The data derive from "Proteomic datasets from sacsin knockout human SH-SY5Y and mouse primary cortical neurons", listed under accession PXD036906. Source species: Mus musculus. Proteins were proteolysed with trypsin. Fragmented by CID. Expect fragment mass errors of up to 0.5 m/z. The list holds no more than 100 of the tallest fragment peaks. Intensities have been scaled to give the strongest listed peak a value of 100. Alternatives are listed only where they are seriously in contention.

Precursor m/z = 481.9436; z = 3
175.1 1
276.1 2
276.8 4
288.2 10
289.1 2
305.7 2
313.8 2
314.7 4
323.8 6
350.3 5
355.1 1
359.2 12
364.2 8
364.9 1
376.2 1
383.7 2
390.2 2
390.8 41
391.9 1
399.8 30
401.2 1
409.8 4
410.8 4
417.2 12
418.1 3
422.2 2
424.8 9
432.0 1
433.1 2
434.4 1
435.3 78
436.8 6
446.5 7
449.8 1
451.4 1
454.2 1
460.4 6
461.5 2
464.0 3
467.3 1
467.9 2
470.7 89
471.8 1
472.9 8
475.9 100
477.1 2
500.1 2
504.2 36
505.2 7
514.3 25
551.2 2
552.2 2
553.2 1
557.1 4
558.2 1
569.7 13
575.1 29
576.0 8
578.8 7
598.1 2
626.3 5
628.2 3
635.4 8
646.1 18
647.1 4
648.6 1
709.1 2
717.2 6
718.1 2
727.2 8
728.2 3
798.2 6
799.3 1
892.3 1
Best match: [+229.1629]-IPWTAAASELR (0.99)
Modifications: a TMT 6/10/11-plex tag on the N-terminus; Elemental formula: C63[13C]4H107N16[15N]O18; Error: +0.4 ppm; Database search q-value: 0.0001
Fragment assignments:
288.2  y5^2
359.2  y7^2
364.2  b4^2
390.8  b5-18^2
399.8  b5^2
409.8  y8^2
417.2  y3
418.1  y3+i
435.3  b6^2
470.7  b7^2
475.9  p-18^3
504.2  y4
514.3  b8^2
557.1  y5-18
558.2  y5-18+i
569.7  b9-18^2
575.1  y5
576.0  y5+i
578.8  b9^2
635.4  b10^2
646.1  y6
647.1  y6+i
717.2  y7
718.1  y7+i
727.2  b4
728.2  b4+i
798.2  b5
799.3  b5+i